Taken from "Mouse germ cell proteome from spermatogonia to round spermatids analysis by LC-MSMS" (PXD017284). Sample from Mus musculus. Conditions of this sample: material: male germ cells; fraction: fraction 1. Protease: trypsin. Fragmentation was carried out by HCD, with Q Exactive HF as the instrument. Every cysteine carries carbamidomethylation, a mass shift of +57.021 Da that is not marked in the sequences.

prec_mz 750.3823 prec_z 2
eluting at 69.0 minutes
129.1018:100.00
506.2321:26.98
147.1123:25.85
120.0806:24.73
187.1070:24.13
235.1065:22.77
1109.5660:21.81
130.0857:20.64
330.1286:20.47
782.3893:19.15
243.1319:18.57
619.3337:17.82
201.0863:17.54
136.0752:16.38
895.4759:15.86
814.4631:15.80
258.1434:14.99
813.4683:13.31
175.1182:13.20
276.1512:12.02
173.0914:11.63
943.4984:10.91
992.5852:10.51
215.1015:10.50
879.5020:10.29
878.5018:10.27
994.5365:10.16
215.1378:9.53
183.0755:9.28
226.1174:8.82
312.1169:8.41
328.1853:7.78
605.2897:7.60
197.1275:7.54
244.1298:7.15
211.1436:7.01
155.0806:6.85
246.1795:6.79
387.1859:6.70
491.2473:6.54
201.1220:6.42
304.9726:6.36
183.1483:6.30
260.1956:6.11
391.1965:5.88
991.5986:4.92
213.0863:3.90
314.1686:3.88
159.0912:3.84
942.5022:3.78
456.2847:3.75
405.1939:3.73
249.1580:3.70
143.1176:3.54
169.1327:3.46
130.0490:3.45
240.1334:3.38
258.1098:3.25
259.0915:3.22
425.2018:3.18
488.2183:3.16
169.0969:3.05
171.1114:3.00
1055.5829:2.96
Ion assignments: Imm-F = 120.0806 | y(1)-H2O = 129.1018 | y(1)-NH3 = 130.0857 | Imm-Y = 136.0752 | y(1) = 147.1123 | a(2) = 235.1065 | y(2)-H2O = 258.1434 | y(2) = 276.1512 | int DVI = 328.1853 | y(3)-H2O = 387.1859 | b(3) = 391.1965 | y(3) = 405.1939 | b(4)-H2O = 488.2183 | int DVIY = 491.2473 | b(5) = 605.2897 | y(5) = 619.3337 | y(6) = 782.3893 | y(7) = 895.4759 | y(9) = 1109.5660
Putative peptide: DFKDVIYLTEEK 0.98
Modifications: none; Cleavages seen: 7 of 11